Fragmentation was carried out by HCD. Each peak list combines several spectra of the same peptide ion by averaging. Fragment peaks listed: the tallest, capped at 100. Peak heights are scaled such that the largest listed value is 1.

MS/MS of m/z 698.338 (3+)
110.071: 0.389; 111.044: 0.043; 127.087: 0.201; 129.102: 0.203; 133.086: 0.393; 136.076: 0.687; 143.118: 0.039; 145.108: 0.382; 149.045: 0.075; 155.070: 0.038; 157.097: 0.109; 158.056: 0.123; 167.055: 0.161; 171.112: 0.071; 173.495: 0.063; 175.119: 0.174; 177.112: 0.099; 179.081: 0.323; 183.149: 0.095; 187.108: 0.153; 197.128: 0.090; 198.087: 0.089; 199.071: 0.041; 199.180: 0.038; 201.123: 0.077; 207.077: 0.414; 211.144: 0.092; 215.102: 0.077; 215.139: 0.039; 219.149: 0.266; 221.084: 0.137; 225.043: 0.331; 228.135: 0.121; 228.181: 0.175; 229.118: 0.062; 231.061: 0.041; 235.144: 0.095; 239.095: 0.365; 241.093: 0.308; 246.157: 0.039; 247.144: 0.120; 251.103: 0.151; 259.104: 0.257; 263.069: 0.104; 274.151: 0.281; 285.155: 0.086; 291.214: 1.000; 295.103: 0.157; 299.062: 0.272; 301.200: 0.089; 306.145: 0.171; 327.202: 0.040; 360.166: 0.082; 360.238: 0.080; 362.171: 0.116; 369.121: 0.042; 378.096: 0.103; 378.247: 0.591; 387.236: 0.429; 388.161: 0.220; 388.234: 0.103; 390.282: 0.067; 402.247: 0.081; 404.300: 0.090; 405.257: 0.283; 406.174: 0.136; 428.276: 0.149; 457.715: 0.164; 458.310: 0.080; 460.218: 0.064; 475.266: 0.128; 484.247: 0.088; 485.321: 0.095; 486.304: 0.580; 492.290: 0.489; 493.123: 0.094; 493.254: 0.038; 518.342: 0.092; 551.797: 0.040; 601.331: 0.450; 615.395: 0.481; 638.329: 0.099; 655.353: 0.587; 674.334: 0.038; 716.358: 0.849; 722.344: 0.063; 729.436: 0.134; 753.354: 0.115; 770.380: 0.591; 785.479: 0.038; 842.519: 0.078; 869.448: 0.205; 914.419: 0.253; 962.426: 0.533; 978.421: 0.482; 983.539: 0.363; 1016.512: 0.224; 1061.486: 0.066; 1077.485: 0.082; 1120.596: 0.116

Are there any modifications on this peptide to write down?
Yes, this peptide carries an iTRAQ 4-plex tag on the N-terminus, oxidation on M6 and an iTRAQ 4-plex tag on K15.

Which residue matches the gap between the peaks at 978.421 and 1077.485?
Taking the difference yields 99.064, in agreement with valine (V), residue mass 99.068.

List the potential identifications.
(+144.10)-ELVDDM(+15.99)DVFVDYNSK(+144.10)
Estimated confidence: confident

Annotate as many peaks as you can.
Imm-Y at 136.076 | cleaved tag at 145.108 | internal VD-CO at 187.108 | internal VD at 215.102 | internal VF-CO at 219.149 | internal DD at 231.061 | a(1)+ at 246.157 | internal VF at 247.144 | internal DM(+15.99) at 263.069 | b(1)+ at 274.151 | y(1)+ at 291.214 | y(2)-H2O+ at 360.238 | internal DVF at 362.171 | internal DDM(+15.99) at 378.096 | y(2)+ at 378.247 | b(2)+ at 387.236 | b(2)+ isotope at 388.234 | a(3)+ at 458.310 | y(3)-NH3+ at 475.266 | b(3)+ at 486.304 | y(3)+ at 492.290 | internal DDM(+15.99)D at 493.123 | b(4)+ at 601.331 | y(4)-NH3+ at 638.329 | y(4)+ at 655.353 | b(5)+ at 716.358 | y(5)-NH3+ at 753.354 | y(5)+ at 770.380 | y(6)+ at 869.448 | b(7)-CH4SO+ at 914.419 | b(7)+ at 978.421 | y(7)+ at 1016.512 | b(8)+ at 1077.485

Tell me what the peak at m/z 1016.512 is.
The peak at m/z 1016.512 belongs to y(7)+, i.e. the last 7 residues (FVDYNSK), charge 1+.